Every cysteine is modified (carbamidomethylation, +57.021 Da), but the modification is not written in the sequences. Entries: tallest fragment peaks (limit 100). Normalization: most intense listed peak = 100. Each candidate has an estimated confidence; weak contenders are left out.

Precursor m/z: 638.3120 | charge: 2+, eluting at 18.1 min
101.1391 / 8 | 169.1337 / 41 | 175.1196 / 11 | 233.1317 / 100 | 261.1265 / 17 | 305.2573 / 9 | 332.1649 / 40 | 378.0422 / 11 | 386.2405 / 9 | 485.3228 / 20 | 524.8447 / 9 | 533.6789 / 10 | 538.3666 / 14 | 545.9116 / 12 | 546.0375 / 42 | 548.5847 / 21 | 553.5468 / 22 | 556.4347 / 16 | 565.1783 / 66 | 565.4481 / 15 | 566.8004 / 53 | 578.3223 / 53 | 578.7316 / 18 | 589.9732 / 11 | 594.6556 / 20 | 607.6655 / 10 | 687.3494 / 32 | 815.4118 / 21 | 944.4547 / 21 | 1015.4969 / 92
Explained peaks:
y1 +R	175.1196
y5	687.3494
y6 +Q	815.4118
y7 +E	944.4547
y8 +A	1015.4969
b2 +M(ox)I	261.1265
b3 +A	332.1649
a2	233.1317
Best match: M(ox)IAEQQQQQR (confidence 0.99)
Modifications: oxidation on M1; Molecular formula: C50H86N18O19S; Calculated mass: 1274.6037 Da; Precursor mass error: +4.5 ppm; Explained intensity: 40%; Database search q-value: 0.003; Species: Caenorhabditis elegans; Order not shown by the fragments: M1-I2

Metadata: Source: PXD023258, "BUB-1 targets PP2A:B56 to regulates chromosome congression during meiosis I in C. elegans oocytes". Sample origin: Caenorhabditis elegans. Experimental condition: material: embryo extract; genotype: endogenous GFP-tagged BUB-1; treatment: GFP nanobody pull-down. Protein digestion was performed with trypsin. The instrument used was Q Exactive Plus.